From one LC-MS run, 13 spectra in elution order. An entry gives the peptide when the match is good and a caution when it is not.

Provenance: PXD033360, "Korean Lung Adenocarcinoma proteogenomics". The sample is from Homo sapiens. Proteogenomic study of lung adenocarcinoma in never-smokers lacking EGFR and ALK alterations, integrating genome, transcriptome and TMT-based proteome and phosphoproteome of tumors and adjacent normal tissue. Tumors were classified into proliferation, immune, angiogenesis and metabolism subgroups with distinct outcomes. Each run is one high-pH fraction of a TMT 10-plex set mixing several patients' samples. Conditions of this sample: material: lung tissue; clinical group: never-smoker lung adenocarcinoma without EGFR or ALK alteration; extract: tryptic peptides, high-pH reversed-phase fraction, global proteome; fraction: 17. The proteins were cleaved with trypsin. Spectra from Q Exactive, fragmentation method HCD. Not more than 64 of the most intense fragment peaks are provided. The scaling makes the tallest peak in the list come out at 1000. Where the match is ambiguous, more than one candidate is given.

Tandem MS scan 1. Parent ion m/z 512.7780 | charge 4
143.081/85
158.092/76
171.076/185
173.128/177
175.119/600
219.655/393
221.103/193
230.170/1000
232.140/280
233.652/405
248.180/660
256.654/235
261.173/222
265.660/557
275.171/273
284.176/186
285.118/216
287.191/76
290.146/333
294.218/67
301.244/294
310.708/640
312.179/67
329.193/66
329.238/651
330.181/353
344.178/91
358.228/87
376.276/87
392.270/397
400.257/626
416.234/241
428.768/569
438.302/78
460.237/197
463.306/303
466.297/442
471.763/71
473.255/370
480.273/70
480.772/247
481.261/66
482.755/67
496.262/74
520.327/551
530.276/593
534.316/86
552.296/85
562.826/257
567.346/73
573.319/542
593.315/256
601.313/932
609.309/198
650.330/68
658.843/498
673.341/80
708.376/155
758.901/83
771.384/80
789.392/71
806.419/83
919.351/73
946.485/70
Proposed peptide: unidentified

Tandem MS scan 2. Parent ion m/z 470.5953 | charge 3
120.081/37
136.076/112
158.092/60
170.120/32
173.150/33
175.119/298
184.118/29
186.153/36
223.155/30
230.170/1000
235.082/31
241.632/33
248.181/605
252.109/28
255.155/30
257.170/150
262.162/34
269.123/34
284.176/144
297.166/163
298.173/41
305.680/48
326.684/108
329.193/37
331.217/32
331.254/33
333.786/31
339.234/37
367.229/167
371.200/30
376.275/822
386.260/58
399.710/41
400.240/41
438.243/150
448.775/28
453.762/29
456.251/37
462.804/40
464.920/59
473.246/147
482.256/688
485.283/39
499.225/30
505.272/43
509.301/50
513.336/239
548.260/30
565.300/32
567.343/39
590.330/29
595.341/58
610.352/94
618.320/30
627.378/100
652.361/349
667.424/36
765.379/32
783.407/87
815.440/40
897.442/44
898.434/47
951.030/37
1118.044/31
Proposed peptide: (+229.16)-HDIGMNHK(+229.16)
Probability: 99%
Fragment ions:
376.275,y1+
513.336,y2+
257.170,y2++
627.378,y3+
815.440,y5+
367.229,b1+
184.118,b1++
482.256,b2+
241.632,b2++
595.341,b3+
298.173,b3++
652.361,b4+
326.684,b4++
783.407,b5+
897.442,b6+
610.352,y3-NH3+
305.680,y3-NH3++
371.200,y4-NH3++
399.710,y5-NH3++
456.251,y6-NH3++
339.234,a1+
567.343,a3+
464.920,precursor-NH3+++
252.109,internal-NH
230.170,tag ion

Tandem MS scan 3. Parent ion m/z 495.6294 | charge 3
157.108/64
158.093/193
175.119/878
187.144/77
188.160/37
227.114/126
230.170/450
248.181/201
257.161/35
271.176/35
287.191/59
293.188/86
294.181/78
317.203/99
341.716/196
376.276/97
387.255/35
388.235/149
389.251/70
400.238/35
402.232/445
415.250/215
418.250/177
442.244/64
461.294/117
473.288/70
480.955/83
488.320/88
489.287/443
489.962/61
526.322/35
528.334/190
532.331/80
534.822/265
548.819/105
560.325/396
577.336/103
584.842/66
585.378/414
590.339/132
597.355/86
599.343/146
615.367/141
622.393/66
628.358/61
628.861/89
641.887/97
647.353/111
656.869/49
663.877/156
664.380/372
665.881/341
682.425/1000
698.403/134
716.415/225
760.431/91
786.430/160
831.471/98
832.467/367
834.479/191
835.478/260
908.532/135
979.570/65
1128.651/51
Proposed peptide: (+229.16)-STAASRPPVTLR
Probability: 99%
Fragment ions:
175.119,y1+
389.251,y3+
488.320,y4+
585.378,y5+
293.188,y5++
682.425,y6+
341.716,y6++
584.842,y11++
317.203,b1+
418.250,b2+
489.287,b3+
560.325,b4+
647.353,b5+
402.232,b6++
548.819,b9++
599.343,b10++
157.108,y1-H2O+
158.093,y1-NH3+
271.176,y2-NH3+
908.532,y8-NH3+
400.238,b2-H2O+
786.430,b6-NH3+
442.244,b7-NH3++
590.339,b10-H2O++
461.294,a3+
532.331,a4+
294.181,internal-PPV
230.170,tag ion

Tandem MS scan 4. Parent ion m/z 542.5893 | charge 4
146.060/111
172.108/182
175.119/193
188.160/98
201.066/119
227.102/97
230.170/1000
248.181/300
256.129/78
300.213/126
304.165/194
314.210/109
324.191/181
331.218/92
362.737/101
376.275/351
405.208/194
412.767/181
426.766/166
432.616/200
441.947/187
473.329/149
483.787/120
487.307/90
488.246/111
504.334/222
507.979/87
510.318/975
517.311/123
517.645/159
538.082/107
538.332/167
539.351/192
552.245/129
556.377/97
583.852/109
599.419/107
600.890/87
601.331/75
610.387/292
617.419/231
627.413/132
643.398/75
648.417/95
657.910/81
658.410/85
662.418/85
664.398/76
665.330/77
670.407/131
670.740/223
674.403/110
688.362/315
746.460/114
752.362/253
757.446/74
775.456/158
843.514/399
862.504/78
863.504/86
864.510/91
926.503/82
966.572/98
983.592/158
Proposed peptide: (+229.16)-RGLAPQNK(+229.16)PELQK(+229.16) at M+1
Probability: 99%
Fragment ions:
376.275,y1+
504.334,y2+
617.419,y3+
746.460,y4+
843.514,y5+
600.890,y6++
657.910,y7++
556.377,b3+
627.413,b4+
314.210,b4++
362.737,b5++
426.766,b6++
966.572,b7+
483.787,b7++
662.418,b8++
441.947,b8+++
517.311,b10+++
487.307,y2-NH3+
539.351,b3-NH3+
610.387,b4-NH3+
599.419,a4+
538.082,precursor-NH3++++
230.170,tag ion
517.645,b10+++ iso1
538.332,precursor-NH3++++ iso1
658.410,y7++ iso1

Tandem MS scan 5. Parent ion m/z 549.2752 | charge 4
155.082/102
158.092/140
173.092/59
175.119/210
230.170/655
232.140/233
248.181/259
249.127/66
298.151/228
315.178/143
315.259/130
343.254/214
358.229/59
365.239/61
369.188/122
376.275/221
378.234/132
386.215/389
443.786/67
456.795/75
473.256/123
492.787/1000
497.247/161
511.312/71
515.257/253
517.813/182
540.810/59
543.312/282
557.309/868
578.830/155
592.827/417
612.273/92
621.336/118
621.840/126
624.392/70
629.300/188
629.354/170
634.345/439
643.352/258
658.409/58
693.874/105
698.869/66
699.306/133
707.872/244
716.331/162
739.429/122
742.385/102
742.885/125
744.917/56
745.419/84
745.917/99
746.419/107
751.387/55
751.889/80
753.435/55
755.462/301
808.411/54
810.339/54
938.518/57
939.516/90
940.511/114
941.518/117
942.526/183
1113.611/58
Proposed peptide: (+229.16)-LQRELDEATESNEAM(+15.99)GR
Probability: 80%
Fragment ions:
175.119,y1+
232.140,y2+
343.254,b1+
492.787,b6++
1113.611,b7+
557.309,b7++
592.827,b8++
643.352,b9++
707.872,b10++
751.387,b11++
808.411,b12++
158.092,y1-NH3+
315.178,y3-CH4SO+
386.215,y4-CH4SO+
515.257,y5-CH4SO+
629.300,y6-CH4SO+
716.331,y7-CH4SO+
739.429,b4-NH3+
634.345,b9-H2O++
698.869,b10-H2O++
742.385,b11-H2O++
315.259,a1+
155.082,internal-AT-H2O
173.092,internal-AT
230.170,tag ion
742.885,b11-H2O++ iso1
751.889,b11++ iso1

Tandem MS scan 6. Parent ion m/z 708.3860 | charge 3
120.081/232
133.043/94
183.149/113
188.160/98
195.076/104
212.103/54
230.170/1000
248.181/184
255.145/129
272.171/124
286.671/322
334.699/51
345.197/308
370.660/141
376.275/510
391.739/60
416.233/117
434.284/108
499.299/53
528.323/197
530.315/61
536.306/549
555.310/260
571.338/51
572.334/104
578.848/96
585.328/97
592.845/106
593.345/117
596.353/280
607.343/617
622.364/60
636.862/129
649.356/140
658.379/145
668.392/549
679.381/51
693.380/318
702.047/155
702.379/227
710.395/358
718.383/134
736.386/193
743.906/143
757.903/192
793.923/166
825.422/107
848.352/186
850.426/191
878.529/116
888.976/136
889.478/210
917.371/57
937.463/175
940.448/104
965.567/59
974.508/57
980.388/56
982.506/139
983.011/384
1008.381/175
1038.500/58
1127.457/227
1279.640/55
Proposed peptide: (+229.16)-DARLPLSTTSNEAC(+57.02)K(+229.16) at M+2
Probability: 99%
Fragment ions:
376.275,y1+
536.306,y2+
607.343,y3+
736.386,y4+
850.426,y5+
937.463,y6+
1038.500,y7+
888.976,y14++
345.197,b1+
416.233,b2+
572.334,b3+
286.671,b3++
391.739,b5++
592.845,b9++
693.380,b11++
757.903,b12++
555.310,b3-NH3+
668.392,b4-NH3+
334.699,b4-NH3++
878.529,b6-NH3+
965.567,b7-NH3+
702.047,precursor-NH3+++
133.043,imm(C(cam))
230.170,tag ion
593.345,b9++ iso1
702.379,precursor-NH3+++ iso1
889.478,y14++ iso1

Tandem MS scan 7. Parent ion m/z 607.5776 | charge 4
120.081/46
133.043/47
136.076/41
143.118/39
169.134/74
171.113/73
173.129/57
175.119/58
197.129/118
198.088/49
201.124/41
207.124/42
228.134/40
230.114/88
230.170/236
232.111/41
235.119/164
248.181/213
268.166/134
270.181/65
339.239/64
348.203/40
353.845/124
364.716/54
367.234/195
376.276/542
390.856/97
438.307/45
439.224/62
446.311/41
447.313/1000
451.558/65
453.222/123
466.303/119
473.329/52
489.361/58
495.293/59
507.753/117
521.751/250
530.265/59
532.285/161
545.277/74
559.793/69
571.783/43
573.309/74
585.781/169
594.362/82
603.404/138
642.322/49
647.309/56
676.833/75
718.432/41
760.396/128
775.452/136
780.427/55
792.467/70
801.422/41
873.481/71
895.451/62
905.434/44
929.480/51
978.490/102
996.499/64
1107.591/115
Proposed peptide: VPVAVQGEDTVQSLTQGDGVAK(+229.16)
Probability: 99%
Fragment ions:
376.276,y1+
447.313,y2+
603.404,y4+
718.432,y5+
775.452,y6+
197.129,b2+
367.234,b4+
466.303,b5+
594.362,b6+
780.427,b8+
895.451,b9+
996.499,b10+
978.490,b10-H2O+
169.134,a2+
339.239,a4+
438.307,a5+
143.118,internal-VA-CO
171.113,internal-VA
173.129,internal-TV-CO
201.124,internal-TV
228.134,internal-VQ
230.114,internal-TQ
268.166,internal-PVA
270.181,internal-VAV
495.293,internal-PVAVQ
230.170,tag ion

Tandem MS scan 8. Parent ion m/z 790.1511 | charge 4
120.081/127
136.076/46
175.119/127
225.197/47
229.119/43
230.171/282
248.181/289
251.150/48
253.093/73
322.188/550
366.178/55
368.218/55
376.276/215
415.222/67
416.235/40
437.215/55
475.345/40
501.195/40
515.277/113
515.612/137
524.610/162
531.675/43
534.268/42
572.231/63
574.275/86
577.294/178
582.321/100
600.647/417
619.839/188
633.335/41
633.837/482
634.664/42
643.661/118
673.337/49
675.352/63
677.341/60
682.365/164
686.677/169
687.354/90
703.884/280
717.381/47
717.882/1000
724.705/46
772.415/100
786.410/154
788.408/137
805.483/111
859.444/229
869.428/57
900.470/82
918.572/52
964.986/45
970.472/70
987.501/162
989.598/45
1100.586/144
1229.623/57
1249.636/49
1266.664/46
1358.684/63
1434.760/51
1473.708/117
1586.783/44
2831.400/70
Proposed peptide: (+229.16)-GEAGERGPP(+15.99)GLPAHLDEELQATLHDFR
Probability: 70%
Fragment ions:
175.119,y1+
322.188,y2+
437.215,y3+
574.275,y4+
687.354,y5+
788.408,y6+
859.444,y7+
987.501,y8+
1100.586,y9+
1229.623,y10+
1358.684,y11+
1473.708,y12+
1586.783,y13+
416.235,b2+
673.337,b5+
415.222,b6++
577.294,b10++
1266.664,b11+
633.837,b11++
682.365,b12++
1434.760,b13+
717.882,b13++
786.410,b14++
524.610,b14+++
900.470,b16++
600.647,b16+++
964.986,b17++
643.661,b17+++
686.677,b18+++
970.472,y8-NH3+
869.428,b7-NH3+
1249.636,b11-NH3+
229.119,internal-LD
251.150,internal-HL
253.093,internal-HD
366.178,internal-HLD
534.268,internal-PAHLD
120.081,imm(F)
230.171,tag ion

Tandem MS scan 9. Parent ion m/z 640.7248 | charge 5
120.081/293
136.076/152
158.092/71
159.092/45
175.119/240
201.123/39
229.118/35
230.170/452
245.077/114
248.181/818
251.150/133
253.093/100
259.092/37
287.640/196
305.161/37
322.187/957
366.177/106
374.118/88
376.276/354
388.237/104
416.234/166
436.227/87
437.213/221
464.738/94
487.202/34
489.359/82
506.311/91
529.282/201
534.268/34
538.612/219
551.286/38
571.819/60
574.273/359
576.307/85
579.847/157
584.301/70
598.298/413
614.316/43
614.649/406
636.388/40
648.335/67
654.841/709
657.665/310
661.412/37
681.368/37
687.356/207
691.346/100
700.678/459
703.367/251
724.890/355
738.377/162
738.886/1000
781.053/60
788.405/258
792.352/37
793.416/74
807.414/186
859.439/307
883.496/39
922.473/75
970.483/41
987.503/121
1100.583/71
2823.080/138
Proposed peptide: (+229.16)-GEP(+15.99)GERGPP(+15.99)GLPAHLDEELQATLHDFR
Probability: 70%
Fragment ions:
175.119,y1+
322.187,y2+
437.213,y3+
574.273,y4+
287.640,y4++
687.356,y5+
788.405,y6+
859.439,y7+
987.503,y8+
1100.583,y9+
416.234,b2+
529.282,b3+
436.227,b6++
464.738,b7++
598.298,b10++
654.841,b11++
703.367,b12++
738.886,b13++
807.414,b14++
538.612,b14+++
576.307,b15+++
614.649,b16+++
657.665,b17+++
700.678,b18+++
738.377,b19+++
781.053,b20+++
158.092,y1-NH3+
305.161,y2-NH3+
970.483,y8-NH3+
388.237,a2+
201.123,internal-LD-CO
229.118,internal-LD
245.077,internal-DE
251.150,internal-HL
253.093,internal-HD
259.092,internal-EE
366.177,internal-HLD
374.118,internal-DEE
487.202,internal-LDEE
534.268,internal-PAHLD
120.081,imm(F)
230.170,tag ion

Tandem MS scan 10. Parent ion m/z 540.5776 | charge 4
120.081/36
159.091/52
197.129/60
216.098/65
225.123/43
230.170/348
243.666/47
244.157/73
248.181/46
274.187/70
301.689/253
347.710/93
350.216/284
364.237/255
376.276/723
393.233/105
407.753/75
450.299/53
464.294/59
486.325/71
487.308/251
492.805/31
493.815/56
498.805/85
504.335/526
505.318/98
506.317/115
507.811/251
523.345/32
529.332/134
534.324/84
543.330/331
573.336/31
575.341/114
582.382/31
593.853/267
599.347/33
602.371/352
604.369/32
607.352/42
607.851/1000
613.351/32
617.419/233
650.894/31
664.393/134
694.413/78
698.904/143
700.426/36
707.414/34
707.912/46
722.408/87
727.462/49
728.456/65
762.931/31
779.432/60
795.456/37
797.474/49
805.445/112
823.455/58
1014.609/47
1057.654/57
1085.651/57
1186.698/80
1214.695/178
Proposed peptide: (+229.16)-IRIDSLSAQ(+0.98)LSQLQK(+229.16)
Probability: 99%
Fragment ions:
376.276,y1+
504.335,y2+
617.419,y3+
573.336,y8++
727.462,b4+
364.237,b4++
407.753,b5++
464.294,b6++
1014.609,b7+
507.811,b7++
1085.651,b8+
543.330,b8++
1214.695,b9+
607.851,b9++
664.393,b10++
707.912,b11++
486.325,y2-H2O+
487.308,y2-NH3+
244.157,y2-NH3++
728.456,y4-NH3+
797.474,b5-NH3+
498.805,b7-H2O++
534.324,b8-H2O++
698.904,b11-H2O++
762.931,b12-H2O++
1057.654,a8+
1186.698,a9+
216.098,internal-SQ
230.170,tag ion

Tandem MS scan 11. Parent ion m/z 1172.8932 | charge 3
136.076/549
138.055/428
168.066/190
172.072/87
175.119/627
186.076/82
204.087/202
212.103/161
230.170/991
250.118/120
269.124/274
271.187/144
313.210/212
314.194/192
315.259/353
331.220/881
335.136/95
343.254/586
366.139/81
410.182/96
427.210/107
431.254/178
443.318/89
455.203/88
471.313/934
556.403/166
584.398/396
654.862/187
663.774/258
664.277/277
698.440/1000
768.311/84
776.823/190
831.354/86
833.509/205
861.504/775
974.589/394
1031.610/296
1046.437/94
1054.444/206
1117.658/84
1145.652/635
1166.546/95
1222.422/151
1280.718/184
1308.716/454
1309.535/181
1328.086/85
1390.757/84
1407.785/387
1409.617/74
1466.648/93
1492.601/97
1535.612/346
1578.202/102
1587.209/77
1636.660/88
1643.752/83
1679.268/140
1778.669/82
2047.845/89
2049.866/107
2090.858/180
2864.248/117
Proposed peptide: (+229.16)-LQLNYLGNYVPNGWTPEGGC(+57.02)GFC(+57.02)NQDRR at M+2
Probability: 99%
Fragment ions:
175.119,y1+
331.220,y2+
663.774,y11++
776.823,y13++
1054.444,y18++
343.254,b1+
471.313,b2+
584.398,b3+
698.440,b4+
861.504,b5+
974.589,b6+
1031.610,b7+
1145.652,b8+
1308.716,b9+
1407.785,b10+
313.210,y2-H2O+
314.194,y2-NH3+
831.354,y6-NH3+
1535.612,y13-NH3+
768.311,y13-NH3++
1636.660,y14-NH3+
2090.858,y18-NH3+
1578.202,y27-NH3++
1390.757,b10-NH3+
315.259,a1+
443.318,a2+
556.403,a3+
833.509,a5+
1117.658,a8+
1280.718,a9+
1166.546,precursor-NH3+++
172.072,internal-GN
212.103,internal-PN
269.124,internal-PNG
335.136,internal-GNY
455.203,internal-PNGW
136.076,imm(Y)
230.170,tag ion
664.277,y11++ iso1

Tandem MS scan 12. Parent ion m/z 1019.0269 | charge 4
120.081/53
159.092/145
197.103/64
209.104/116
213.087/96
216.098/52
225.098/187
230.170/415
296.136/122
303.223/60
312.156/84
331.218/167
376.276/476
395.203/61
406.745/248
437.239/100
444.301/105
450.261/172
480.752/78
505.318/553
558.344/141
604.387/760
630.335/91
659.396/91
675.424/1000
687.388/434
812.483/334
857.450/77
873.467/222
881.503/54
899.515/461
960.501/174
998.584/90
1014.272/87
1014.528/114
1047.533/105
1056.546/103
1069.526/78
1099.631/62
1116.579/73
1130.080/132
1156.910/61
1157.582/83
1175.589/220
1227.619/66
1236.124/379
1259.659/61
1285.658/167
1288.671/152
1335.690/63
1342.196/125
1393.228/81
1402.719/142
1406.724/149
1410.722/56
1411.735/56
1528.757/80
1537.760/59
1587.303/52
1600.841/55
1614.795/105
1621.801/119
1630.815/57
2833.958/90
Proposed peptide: (+229.16)-TLNEWSSQINPDLVREFPDVLEC(+57.02)TVSHAVEK(+229.16) at M+2
Probability: 99%
Fragment ions:
376.276,y1+
505.318,y2+
604.387,y3+
675.424,y4+
812.483,y5+
406.745,y5++
899.515,y6+
450.261,y6++
998.584,y7+
1099.631,y8+
1259.659,y9+
630.335,y9++
331.218,b1+
444.301,b2+
558.344,b3+
687.388,b4+
873.467,b5+
960.501,b6+
1047.533,b7+
1175.589,b8+
1288.671,b9+
1402.719,b10+
1614.795,b12+
1056.546,b16++
1130.080,b17++
1236.124,b19++
1285.658,b20++
1342.196,b21++
1406.724,b22++
881.503,y6-H2O+
1157.582,b8-H2O+
1227.619,b19-NH3++
1528.757,b24-NH3++
1621.801,b26-NH3++
303.223,a1+
659.396,a4+
1014.272,precursor-NH3++++
197.103,internal-SH-CO
209.104,internal-HA
213.087,internal-PD
216.098,internal-SQ
225.098,internal-SH
296.136,internal-SHA
312.156,internal-PDV
395.203,internal-VSHA
120.081,imm(F)
159.092,imm(W)
230.170,tag ion
1014.528,precursor-NH3++++ iso1

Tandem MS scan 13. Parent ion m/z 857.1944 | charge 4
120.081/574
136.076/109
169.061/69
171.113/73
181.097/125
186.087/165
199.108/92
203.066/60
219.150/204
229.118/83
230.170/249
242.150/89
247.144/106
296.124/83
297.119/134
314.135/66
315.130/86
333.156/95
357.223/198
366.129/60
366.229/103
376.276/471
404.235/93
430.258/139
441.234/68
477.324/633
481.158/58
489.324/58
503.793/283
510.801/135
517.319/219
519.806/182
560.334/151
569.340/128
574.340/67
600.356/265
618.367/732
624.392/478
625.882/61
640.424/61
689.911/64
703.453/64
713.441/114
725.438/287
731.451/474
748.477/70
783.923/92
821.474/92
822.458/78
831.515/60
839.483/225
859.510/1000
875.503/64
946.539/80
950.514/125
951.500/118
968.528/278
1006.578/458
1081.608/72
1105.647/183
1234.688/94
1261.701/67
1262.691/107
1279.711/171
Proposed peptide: (+229.16)-SSLTIQFVEGQFVDSYDPTIENTFTK(+229.16) at M+1
Probability: 99%
Fragment ions:
376.276,y1+
477.324,y2+
624.392,y3+
725.438,y4+
839.483,y5+
968.528,y6+
1081.608,y7+
1279.711,y9+
404.235,b2+
517.319,b3+
618.367,b4+
731.451,b5+
859.510,b6+
1006.578,b7+
1105.647,b8+
1234.688,b9+
821.474,y5-H2O+
822.458,y5-NH3+
950.514,y6-H2O+
951.500,y6-NH3+
1261.701,y9-H2O+
1262.691,y9-NH3+
600.356,b4-H2O+
713.441,b5-H2O+
489.324,a3+
703.453,a5+
831.515,a6+
171.113,internal-PT-CO
181.097,internal-PT-H2O
186.087,internal-GQ
199.108,internal-PT
203.066,internal-DS
219.150,internal-FV-CO
229.118,internal-VE
242.150,internal-IQ
247.144,internal-FV
296.124,internal-DPT-H2O
297.119,internal-EGQ-H2O
314.135,internal-DPT
315.130,internal-EGQ
333.156,internal-GQF
366.129,internal-DSY
441.234,internal-PTIE
481.158,internal-DSYD
120.081,imm(F)
136.076,imm(Y)
230.170,tag ion